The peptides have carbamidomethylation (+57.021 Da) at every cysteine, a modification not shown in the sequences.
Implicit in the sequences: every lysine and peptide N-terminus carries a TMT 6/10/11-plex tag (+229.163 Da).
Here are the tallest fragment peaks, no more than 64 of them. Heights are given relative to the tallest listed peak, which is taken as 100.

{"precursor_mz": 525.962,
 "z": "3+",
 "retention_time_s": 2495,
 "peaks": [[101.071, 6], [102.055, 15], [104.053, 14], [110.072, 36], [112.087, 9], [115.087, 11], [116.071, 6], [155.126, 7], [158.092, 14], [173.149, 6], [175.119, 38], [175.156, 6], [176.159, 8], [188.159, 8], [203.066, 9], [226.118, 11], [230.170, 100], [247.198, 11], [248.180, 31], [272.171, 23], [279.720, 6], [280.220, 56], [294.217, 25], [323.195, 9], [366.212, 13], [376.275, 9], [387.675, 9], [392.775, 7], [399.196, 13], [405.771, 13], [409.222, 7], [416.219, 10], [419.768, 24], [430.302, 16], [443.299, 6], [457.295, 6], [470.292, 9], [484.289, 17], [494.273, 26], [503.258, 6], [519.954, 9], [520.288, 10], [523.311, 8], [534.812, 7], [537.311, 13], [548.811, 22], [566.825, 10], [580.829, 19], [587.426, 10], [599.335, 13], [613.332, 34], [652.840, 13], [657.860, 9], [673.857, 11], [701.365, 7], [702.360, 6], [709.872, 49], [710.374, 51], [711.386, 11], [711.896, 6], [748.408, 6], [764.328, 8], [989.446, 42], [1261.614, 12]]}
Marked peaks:
175.119 → y1 +R
416.219 → y4 +PGS
503.258 → y5 +S
764.328 → y7 +TC
989.446 → y9 +PQ
587.426 → b1 +K
294.217 → b1 2+
457.295 → b4 2+ +PQT
537.311 → b5 2+ +C
580.829 → b6 2+ +S
657.860 → b8 2+ +PG
158.092 → y1-NH3
399.196 → y4-NH3
519.954 → p-H2O 3+
520.288 → p-NH3 3+
101.071 → immonium Q
112.087 → immonium R-NH3
230.170 → intact tag
Proposed peptides:
* KPQTCSPGSR	very strong
PTMs: only the fixed ones
Theoretical neutral mass: 1574.8605 Da
Intensity explained: 33%
Bond coverage: 7 of 9
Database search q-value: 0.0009
Observed mass: 1574.864 Da

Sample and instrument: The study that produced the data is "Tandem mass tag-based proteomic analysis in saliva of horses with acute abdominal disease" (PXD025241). The sample is from Equus caballus. Conditions of this sample: material: saliva; mixed conditions: acute abdominal disease and healthy horses with pooled internal standard. Digestion protease: trypsin. For these measurements the instrument was Q Exactive Plus.